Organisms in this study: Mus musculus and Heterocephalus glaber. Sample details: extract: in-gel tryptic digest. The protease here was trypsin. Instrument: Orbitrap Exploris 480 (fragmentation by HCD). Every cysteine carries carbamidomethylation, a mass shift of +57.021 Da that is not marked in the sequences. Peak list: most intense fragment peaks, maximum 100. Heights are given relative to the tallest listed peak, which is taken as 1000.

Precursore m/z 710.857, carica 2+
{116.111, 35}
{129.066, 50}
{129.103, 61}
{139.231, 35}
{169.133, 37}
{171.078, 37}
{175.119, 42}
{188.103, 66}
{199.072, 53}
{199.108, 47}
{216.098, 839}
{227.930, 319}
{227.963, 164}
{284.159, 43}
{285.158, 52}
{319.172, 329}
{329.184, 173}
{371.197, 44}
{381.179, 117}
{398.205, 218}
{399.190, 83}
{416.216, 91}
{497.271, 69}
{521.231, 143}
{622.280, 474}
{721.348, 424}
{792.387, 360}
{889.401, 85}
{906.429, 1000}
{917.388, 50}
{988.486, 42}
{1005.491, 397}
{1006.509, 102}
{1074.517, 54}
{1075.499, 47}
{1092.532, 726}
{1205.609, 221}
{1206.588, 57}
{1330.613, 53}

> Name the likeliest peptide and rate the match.
TNLSVNAVTSDGSR
Probability correct: 99%

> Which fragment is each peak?
175.119 [y1], 188.103 [a2], 199.072 [b2-NH3], 216.098 [b2], 285.158 [internal-VNA], 319.172 [y3], 329.184 [b3], 398.205 [b4-H2O], 399.190 [b4-NH3], 416.216 [b4], 497.271 [b5-H2O], 521.231 [y5], 622.280 [y6], 721.348 [y7], 792.387 [y8], 889.401 [y9-NH3], 906.429 [y9], 988.486 [y10-NH3], 1005.491 [y10], 1074.517 [y11-H2O], 1075.499 [y11-NH3], 1092.532 [y11], 1205.609 [y12]

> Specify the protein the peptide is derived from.
Dehydrogenase/reductase SDR family member 7B (Dhrs7b, A0AAX6Q935, Heterocephalus glaber), residues 263 to 276; it is shared, with other genes numbering 1.

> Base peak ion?
Ion: y9. m/z: 906.429. Corresponds to the last 9 residues (NAVTSDGSR), charge 1+.